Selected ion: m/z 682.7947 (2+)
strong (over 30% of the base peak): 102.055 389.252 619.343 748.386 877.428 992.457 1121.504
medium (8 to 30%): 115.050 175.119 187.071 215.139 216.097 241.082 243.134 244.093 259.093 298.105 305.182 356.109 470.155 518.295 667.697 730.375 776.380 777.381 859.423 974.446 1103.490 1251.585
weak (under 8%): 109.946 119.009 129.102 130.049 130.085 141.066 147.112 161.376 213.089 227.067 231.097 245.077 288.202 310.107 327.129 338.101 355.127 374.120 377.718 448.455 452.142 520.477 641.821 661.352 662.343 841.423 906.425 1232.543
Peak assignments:
ion	m/z
y1 +R	175.119
y2 +L	288.202
y3 +T	389.252
y4 +E	518.295
y5 +T	619.343
y6 +E	748.386
y7 +E	877.428
y8 +D	992.457
y9 +E	1121.504
b2 +GG	115.050
b3 +E	244.093
y6-H2O	730.375
y7-H2O	859.423
y8-H2O	974.446
y9-H2O	1103.490
y10-H2O	1232.543
b4-H2O	355.127
b5-H2O	470.155
a3	216.097
GE internal	187.071
ET-H2O internal	213.089
TL internal	215.139
ED-H2O internal	227.067
ET internal	231.097
EE-H2O internal	241.082
ED internal	245.077
EE internal	259.093
EED-H2O internal	356.109
EED internal	374.120
imm(E)	102.055
Possible sequences:
1. GGEEDEETETLR (99%)
Modifications: none
Elemental formula: C53H85N15O27
Calculated mass: 1363.5739 Da
Mass error: +0.7 ppm
Bond coverage: 10 of 11
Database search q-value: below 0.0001
Taxon: Toxoplasma gondii
Precursor neutral mass: 1363.575 Da
Residues whose order the peaks leave open: none

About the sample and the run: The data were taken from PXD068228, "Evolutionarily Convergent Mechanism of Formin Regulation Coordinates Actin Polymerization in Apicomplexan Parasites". Sample from Toxoplasma gondii ME49. Sample details: strain: ME49; extract: in-gel tryptic digest. The sample was digested using trypsin. The spectra were recorded on Orbitrap Eclipse.